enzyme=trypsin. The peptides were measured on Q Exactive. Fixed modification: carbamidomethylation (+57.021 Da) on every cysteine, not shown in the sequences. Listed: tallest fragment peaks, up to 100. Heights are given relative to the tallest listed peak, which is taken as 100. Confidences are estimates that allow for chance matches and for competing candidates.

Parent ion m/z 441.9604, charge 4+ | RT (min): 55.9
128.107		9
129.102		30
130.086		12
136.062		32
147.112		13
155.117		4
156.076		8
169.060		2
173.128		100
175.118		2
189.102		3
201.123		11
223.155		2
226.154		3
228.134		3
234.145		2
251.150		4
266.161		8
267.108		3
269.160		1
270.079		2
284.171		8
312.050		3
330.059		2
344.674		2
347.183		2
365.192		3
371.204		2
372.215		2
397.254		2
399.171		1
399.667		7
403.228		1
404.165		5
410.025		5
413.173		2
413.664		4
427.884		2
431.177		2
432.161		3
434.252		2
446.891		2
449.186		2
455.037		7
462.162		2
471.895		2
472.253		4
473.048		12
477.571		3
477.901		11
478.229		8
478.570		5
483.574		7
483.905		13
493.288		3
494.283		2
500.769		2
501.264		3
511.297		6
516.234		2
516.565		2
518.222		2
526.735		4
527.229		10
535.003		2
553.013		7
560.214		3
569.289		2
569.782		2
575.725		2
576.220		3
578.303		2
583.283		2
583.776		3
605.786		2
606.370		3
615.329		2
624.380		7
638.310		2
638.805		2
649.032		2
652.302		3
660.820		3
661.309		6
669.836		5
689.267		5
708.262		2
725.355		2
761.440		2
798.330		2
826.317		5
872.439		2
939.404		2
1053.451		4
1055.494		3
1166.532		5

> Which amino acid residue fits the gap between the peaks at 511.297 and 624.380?
Here the gap is 113.083, a match for leucine or isoleucine (L/I) with its residue mass of 113.084.

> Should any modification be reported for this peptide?
Yep: phosphorylation on S5.

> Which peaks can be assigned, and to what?
a2 = 173.128 | y1-H2O = 129.102 | y1 = 147.112 | y1-NH3 = 130.086 | b2 = 201.123 | y2 = 284.171 | y2-H2O = 266.161 | y5 = 624.380 | y4 = 511.297 | y12-H3PO4++ = 669.836 | y4-H2O = 493.288 | int(HIN) = 365.192 | y8-NH3++ = 501.264 | y6 = 761.440 | y3 = 397.254 | y8-H2O++ = 500.769 | y9++ = 578.303

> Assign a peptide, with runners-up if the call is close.
TVQGS(ph)GHQEHINIHK [secure]